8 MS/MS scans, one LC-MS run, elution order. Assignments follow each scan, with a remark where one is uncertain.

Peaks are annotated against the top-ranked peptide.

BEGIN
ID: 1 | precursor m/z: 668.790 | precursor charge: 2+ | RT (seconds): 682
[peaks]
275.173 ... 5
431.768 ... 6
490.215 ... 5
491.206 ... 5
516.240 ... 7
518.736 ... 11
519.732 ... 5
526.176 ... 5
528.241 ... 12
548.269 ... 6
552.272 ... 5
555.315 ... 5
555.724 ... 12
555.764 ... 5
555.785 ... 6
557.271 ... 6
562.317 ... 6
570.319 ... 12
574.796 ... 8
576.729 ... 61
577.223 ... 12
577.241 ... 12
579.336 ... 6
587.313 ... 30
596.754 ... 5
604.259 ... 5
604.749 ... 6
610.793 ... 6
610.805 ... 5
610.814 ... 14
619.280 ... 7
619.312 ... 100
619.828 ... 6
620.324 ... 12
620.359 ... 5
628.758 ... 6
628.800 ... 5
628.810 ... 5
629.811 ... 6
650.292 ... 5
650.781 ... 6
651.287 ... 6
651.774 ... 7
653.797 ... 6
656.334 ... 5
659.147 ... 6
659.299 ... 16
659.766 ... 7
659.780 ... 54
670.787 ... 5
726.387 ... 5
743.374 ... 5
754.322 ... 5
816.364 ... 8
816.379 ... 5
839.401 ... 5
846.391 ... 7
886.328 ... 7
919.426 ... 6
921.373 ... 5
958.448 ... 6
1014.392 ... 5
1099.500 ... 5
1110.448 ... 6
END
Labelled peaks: y2 +QK = 275.17 | y5 +PTN = 587.31 | y6 +S[Phospho] = 754.32 | y9^2 +HTC[Carbamidomethyl] = 576.73 | y6-H3PO4 = 656.33 | y7-H3PO4 = 816.36 | precursor-H2O^2 = 659.78
Sequence: ALHTC[Carbamidomethyl]S[Phospho]PTNQK
Estimated confidence: fairly high, 85%
Lower-ranked matches: ALHT[Phospho]C[Carbamidomethyl]SPTNQK, very low, 10%
The site of the modification is ambiguous.
Chemical formula: C51H86N17O21PS
Protein: Isoform 2 of Potassium voltage-gated channel subfamily KQT member 5 (KCNQ5, Q9NR82-2)

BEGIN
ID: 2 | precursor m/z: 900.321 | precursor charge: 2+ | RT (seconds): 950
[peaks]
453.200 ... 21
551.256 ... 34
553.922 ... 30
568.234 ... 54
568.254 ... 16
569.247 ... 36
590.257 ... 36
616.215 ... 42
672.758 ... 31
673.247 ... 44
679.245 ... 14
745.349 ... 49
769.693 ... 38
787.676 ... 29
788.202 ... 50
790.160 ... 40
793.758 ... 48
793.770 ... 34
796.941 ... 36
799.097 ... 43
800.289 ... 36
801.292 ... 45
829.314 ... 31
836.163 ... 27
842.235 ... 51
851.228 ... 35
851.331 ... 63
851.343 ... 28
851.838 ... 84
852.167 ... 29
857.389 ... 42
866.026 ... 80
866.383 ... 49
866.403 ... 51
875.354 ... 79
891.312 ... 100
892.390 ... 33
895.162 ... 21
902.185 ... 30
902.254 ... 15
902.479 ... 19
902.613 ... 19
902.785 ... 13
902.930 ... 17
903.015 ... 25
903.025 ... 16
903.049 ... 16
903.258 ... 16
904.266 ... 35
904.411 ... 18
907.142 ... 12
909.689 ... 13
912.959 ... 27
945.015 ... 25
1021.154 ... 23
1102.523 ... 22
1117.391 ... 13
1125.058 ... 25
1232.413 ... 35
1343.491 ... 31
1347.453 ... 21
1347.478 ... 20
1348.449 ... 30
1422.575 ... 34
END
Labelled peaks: y4 = 568.23 | y10 = 1343.49 | y11^2 +Y[Phospho] = 793.76 | b8 = 1117.39 | b9 +D = 1232.41 | b10 +D = 1347.45 | precursor-H3PO4^2 = 851.33 | precursor-H2O^2 = 891.31 | precursor-H3PO4^2 M+1 = 851.84 | b10 M+1 = 1348.45
Sequence: NVY[Phospho]SSSRY[Phospho]DDYDR
Estimated confidence: low, 40%
Lower-ranked matches: NVY[Phospho]SSS[Phospho]RYDDYDR, very low, 10%; NVY[Phospho]SS[Phospho]SRYDDYDR, very low, 10%; NVY[Phospho]S[Phospho]SSRYDDYDR, very low, 10%
The site of the modification is ambiguous.

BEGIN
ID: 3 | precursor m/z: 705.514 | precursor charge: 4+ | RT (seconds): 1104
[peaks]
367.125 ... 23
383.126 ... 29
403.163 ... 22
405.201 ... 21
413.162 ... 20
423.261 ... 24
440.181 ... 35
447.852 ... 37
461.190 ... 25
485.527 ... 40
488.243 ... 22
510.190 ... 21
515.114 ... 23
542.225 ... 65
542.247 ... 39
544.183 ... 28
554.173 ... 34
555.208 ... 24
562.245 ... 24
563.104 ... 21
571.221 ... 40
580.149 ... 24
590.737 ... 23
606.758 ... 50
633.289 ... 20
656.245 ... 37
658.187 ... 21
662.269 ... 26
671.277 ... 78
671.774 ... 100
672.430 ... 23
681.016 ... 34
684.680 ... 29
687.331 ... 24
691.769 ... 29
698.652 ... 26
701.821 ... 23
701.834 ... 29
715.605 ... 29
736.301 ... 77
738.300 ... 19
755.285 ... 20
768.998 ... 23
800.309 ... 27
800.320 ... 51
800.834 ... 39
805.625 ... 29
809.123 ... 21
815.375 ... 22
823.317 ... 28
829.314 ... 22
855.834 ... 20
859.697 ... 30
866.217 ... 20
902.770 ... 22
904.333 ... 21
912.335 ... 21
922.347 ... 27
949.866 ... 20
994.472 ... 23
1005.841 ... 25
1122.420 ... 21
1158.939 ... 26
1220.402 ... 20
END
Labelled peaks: y6^2 = 405.20 | y9^2 +GC[Carbamidomethyl]G = 542.23 | y10^2 +E = 606.76 | y11^2 +E = 671.28 | y11^3 = 447.85 | y13^2 +EE = 800.32 | y15^2 +DE = 922.35 | y20^3 = 805.63 | b11 = 1220.40 | y14-H2O^2 = 855.83 | y20-H3PO4^2 = 1158.94 | b7-H3PO4 = 662.27 | b11-H3PO4 = 1122.42 | precursor-H3PO4^4 = 681.02 | y11^2 M+1 = 671.77
Sequence: AFGESS[Phospho]TESDEEEEEGC[Carbamidomethyl]GHTHC[Carbamidomethyl]VR
Estimated confidence: very low, 30%
Lower-ranked matches: AFGES[Phospho]STESDEEEEEGC[Carbamidomethyl]GHTHC[Carbamidomethyl]VR, very low, 25%; AFGESSTES[Phospho]DEEEEEGC[Carbamidomethyl]GHTHC[Carbamidomethyl]VR, very low, 25%; AFGESST[Phospho]ESDEEEEEGC[Carbamidomethyl]GHTHC[Carbamidomethyl]VR, very low, 10%
The site of the modification is ambiguous.
Protein: E3 ubiquitin-protein ligase PPP1R11 (PPP1R11, O60927)

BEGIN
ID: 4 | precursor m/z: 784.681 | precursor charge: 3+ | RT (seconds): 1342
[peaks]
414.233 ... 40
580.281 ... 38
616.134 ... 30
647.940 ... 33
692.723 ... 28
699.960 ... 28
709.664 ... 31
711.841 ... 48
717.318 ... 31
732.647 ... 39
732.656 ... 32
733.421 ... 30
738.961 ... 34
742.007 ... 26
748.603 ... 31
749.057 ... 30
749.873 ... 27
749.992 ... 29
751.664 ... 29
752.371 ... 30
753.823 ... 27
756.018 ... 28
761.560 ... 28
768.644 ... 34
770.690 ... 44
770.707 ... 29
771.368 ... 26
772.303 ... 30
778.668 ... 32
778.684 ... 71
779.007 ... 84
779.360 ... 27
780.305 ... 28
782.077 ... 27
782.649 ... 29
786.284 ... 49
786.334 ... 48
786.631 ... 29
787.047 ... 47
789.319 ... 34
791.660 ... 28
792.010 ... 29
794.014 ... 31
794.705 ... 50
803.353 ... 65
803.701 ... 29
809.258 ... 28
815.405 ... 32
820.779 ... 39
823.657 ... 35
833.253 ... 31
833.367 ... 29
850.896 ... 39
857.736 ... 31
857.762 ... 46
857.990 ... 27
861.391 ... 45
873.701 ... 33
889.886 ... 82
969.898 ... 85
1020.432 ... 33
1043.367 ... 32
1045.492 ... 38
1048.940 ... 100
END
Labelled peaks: y14^2 = 861.39 | y15^2 +G = 889.89 | y16^2 +C[Carbamidomethyl] = 969.90 | y17^2 +T = 1020.43 | y18^2 +G = 1048.94 | y19^3 +V = 732.65 | b5 = 414.23 | b9 = 815.41 | precursor-H2O^3 = 778.68 | precursor-NH3^3 = 779.01
Sequence: VGVGTC[Carbamidomethyl]GIADKPM[Oxidation]TQY[Phospho]QDTSK
Estimated confidence: medium, 80%
Lower-ranked matches: nothing close

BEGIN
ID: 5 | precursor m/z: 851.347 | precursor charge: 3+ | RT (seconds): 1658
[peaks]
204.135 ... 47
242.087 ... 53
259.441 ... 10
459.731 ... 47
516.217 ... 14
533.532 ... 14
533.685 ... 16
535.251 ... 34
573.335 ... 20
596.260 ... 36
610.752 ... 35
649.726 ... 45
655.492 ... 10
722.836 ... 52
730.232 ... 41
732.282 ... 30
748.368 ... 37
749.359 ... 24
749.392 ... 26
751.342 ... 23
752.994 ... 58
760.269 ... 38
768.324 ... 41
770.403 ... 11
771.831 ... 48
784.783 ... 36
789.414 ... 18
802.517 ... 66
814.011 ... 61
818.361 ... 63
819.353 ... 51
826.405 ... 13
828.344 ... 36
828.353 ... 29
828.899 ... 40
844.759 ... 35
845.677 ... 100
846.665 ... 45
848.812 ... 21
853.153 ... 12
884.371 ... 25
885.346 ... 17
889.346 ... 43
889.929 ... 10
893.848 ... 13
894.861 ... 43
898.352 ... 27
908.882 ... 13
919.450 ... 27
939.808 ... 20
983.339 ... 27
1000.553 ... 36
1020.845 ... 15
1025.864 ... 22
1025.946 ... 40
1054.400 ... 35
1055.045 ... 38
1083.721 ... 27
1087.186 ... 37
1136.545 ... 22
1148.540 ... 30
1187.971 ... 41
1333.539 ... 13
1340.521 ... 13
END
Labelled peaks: y2 +GK = 204.14 | y7 = 573.34 | y9 +SE = 789.41 | y10^2 +E = 459.73 | y12 +TE = 1148.54 | y16^2 = 828.34 | y16-H2O^2 = 819.35 | precursor-NH3^3 = 845.68
Sequence: ESSTFTDENPS[Phospho]ETEESEAAGGIGK
Estimated confidence: very low, 25%
Lower-ranked matches: ESS[Phospho]TFTDENPSETEESEAAGGIGK, very low, 20%; ES[Phospho]STFTDENPSETEESEAAGGIGK, very low, 15%; ESST[Phospho]FTDENPSETEESEAAGGIGK, very low, 10%
The site of the modification is ambiguous.

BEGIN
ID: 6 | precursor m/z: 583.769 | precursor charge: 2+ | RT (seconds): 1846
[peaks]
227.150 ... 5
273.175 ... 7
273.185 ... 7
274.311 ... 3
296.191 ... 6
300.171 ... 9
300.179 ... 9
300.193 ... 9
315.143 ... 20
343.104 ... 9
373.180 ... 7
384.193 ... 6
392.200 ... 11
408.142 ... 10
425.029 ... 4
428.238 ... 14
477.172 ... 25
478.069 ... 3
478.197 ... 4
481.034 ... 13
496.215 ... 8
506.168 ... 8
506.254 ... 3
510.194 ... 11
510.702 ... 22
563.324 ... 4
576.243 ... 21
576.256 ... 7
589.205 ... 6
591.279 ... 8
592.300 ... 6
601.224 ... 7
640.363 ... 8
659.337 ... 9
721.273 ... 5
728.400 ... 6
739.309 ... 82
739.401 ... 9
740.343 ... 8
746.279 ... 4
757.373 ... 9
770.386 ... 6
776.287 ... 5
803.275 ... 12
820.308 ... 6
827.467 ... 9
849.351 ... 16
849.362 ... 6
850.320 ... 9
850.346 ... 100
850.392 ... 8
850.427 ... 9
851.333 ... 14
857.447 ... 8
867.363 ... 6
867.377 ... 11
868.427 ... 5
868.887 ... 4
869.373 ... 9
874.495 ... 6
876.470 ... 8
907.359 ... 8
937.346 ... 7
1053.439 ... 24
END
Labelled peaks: y3 +Y[Phospho]SK = 477.17 | y4 +V = 576.24 | y5 +Y = 739.31 | y6 +Q = 867.36 | y7 +W = 1053.44 | b2 +IW = 300.17 | y6-H2O = 849.35 | y6-NH3 = 850.35 | internal-YVY[Phospho] = 506.17
Sequence: IWQYVY[Phospho]SK
Estimated confidence: high, 99%
Lower-ranked matches: nothing close
Chemical formula: C54H76N11O16P

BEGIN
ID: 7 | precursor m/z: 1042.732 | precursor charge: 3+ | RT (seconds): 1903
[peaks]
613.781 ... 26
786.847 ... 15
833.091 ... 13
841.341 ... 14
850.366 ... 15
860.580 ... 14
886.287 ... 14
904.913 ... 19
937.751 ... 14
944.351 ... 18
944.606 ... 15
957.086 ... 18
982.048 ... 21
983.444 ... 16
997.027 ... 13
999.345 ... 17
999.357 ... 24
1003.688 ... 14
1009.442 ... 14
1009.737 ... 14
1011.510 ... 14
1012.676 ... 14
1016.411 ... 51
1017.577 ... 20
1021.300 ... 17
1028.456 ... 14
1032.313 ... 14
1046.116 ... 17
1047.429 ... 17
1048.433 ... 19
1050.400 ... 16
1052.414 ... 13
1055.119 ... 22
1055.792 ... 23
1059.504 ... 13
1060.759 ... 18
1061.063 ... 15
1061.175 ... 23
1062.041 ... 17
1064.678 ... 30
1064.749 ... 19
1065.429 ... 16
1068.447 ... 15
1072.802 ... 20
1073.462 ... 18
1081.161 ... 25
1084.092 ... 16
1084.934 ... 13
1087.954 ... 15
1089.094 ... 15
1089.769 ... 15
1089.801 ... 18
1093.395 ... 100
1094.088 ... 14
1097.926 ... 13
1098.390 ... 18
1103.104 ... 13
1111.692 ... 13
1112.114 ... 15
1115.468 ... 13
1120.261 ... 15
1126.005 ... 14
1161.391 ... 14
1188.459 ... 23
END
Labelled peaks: y8 = 1016.41 | y10^2 +PL = 613.78
Sequence: GDSGVDTQNS[Phospho]EGNADEEDPLGPNC[Carbamidomethyl]YYDK
Estimated confidence: very low, 20%
Lower-ranked matches: GDS[Phospho]GVDTQNSEGNADEEDPLGPNC[Carbamidomethyl]YYDK, very low, 20%; GDSGVDT[Phospho]QNSEGNADEEDPLGPNC[Carbamidomethyl]YYDK, very low, 15%
The site of the modification is ambiguous.

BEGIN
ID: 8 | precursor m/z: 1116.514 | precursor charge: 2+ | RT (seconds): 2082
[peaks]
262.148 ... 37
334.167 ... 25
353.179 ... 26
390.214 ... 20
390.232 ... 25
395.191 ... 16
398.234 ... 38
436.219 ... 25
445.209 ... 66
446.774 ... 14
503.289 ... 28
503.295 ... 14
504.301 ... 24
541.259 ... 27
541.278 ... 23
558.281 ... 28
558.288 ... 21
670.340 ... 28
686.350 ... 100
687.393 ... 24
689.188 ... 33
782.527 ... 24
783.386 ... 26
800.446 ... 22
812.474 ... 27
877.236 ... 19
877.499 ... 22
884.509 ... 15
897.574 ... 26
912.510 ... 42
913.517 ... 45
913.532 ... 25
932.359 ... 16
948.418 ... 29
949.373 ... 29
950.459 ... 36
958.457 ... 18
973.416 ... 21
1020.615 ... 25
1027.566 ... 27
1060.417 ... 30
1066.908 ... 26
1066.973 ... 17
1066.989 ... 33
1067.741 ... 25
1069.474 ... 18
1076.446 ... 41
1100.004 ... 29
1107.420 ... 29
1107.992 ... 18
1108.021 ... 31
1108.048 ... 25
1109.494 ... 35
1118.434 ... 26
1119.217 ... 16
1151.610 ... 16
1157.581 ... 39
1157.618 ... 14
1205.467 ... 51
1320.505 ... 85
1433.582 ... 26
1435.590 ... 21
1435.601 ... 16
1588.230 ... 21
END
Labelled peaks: y2 +SR = 262.15 | y3 +Q = 390.21 | y4 +I = 503.30 | y8 = 1076.45 | y9 +E = 1205.47 | y10 +D = 1320.51 | y11 +I = 1433.58 | y15^2 = 958.46 | b4 = 445.21 | b5 +L = 558.29 | b6 +Q = 686.35 | b8 +LI = 912.51 | b5-NH3 = 541.26 | precursor-NH3^2 = 1107.99 | b8 M+1 = 913.52
Sequence: TSQQLQLIDEQDSY[Phospho]IQSR
Estimated confidence: high, 98%
Lower-ranked matches: nothing close
Chemical formula: C90H147N26O38P
Protein: Syntaxin-5 (STX5, Q13190)

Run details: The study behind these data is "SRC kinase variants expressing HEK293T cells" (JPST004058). The sample comes from Homo sapiens. HEK293T cells expressing GFP-fused SRC kinase domain variants were compared with GFP-only control cells. Phosphopeptides were enriched and analysed by phosphoproteomics to study the effects of the variants. Experimental condition: strain: HEK293T; material: cell lysate; extract: TiO2 phosphopeptide enrichment. The digestion used trypsin.